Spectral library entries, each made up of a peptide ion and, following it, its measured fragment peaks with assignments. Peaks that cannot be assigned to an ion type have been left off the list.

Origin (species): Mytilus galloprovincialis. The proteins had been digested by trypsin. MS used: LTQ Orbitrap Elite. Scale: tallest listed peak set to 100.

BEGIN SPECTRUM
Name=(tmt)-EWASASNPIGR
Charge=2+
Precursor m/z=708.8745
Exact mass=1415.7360
m/z RA Ion
158.092 8 y(1)-NH3
175.119 26 y(1)
230.170 100 tag ion
232.140 8 y(2)
331.218 22 a(1)
359.212 32 b(1)
425.251 16 y(4)-NH3
442.277 15 y(4)
517.298 10 a(2)
545.292 10 b(2)
616.327 18 b(3)
703.363 15 b(4)
774.399 15 b(5)
801.423 9 y(8)
843.418 11 b(6)-H2O
861.430 22 b(6)
872.456 19 y(9)
975.471 28 b(7)
1058.538 20 y(10)
END SPECTRUM
How sure: 99%

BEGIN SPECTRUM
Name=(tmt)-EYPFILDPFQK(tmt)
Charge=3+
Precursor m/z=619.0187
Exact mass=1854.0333
m/z RA Ion
230.170 48 tag ion
359.214 48 b(1)
376.277 51 y(1)
504.336 34 y(2)
522.276 100 b(2)
651.404 53 y(3)
731.438 17 y(4)-NH3
738.403 41 a(4)
766.401 56 b(4)
879.484 23 b(5)
END SPECTRUM
How sure: 99%